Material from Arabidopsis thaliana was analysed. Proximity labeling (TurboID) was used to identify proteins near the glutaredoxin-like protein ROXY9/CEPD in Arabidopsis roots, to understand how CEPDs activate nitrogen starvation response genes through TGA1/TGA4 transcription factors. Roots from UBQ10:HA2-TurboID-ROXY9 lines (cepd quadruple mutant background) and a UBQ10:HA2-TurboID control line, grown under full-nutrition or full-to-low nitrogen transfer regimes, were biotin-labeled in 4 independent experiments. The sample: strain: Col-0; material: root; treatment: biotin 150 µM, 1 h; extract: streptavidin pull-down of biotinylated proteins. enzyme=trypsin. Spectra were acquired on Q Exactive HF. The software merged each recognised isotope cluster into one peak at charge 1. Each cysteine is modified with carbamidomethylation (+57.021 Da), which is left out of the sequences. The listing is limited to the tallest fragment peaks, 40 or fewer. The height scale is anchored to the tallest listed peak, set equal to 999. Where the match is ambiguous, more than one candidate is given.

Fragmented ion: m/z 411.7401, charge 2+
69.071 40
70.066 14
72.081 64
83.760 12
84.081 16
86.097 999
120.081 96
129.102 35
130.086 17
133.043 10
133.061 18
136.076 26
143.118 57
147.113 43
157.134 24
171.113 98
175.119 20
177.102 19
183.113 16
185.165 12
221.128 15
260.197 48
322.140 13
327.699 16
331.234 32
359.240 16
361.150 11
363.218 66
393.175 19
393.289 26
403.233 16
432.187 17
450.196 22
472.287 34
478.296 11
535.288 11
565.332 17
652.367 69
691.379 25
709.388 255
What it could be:
1. IGSSFALK, confident, 99%
Modifications: none
Chemical formula: C38H63N9O11
Error: +1.1 ppm
Intensity explained: 77%
Observed mass: 821.466 Da
Order not fixed by the main ion series: S4-F5
Labelled peaks:
69.071 40 ?
70.066 14 ?
72.081 64 ?
83.760 12 ?
84.081 16 K-NH3 immonium
86.097 999 L/I immonium
120.081 96 F immonium
129.102 35 y1-H2O
130.086 17 y1-NH3
133.043 10 ?
133.061 18 ?
136.076 26 ?
143.118 57 a2
147.113 43 y1
157.134 24 ?
171.113 98 b2
175.119 20 ?
177.102 19 ?
183.113 16 ?
185.165 12 ?
221.128 15 ?
260.197 48 y2
322.140 13 int SSF
327.699 16 ?
331.234 32 y3
359.240 16 ?
361.150 11 ?
363.218 66 ?
393.175 19 int SSFA
393.289 26 ?
403.233 16 ?
432.187 17 ?
450.196 22 ?
472.287 34 ?
478.296 11 ?
535.288 11 ?
565.332 17 y5
652.367 69 y6
691.379 25 y7-H2O
709.388 255 y7